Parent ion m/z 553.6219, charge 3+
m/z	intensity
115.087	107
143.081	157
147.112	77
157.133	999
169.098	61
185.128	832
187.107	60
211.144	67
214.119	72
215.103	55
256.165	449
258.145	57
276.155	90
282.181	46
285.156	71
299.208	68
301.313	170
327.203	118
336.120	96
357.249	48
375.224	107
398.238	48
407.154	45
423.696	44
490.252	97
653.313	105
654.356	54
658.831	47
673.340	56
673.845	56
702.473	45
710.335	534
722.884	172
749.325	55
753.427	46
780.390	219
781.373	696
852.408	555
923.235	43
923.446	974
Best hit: VDVGRYTDVSTRYK - 90%
Mods: none; Monoisotopic mass: 1657.8424 Da; Share of listed intensity explained: 10%; Backbone bonds with an ion: 6 of 13; Neutral mass: 1657.844 Da; Residues the ladder does not order: G4-D8, S10-Y13
Fragment assignments: 147.112 y1, 187.107 a2, 215.103 b2, 654.356 y5, 673.340 y11(2+), 673.845 y11(2+) isotope, 722.884 y12(2+), 753.427 y6, 780.390 y13(2+)
Likely interfering peptide: ALAAAGYDVEK (2+), giving 185.128 b2, 256.165 b3, 276.155 y2, 327.203 b4, 375.224 y3, 398.238 b5, 490.252 y4, 653.313 y5, 710.335 y6, 781.373 y7, 852.408 y8, 923.446 y9

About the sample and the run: Sample: Mus musculus. Recorded for this sample: strain: C57BL/10J; extract: SDS lysate, MED FASP LysC and trypsin digest. Digest: trypsin. The mass spectrometer used was Q Exactive HF, with HCD as the fragmentation method.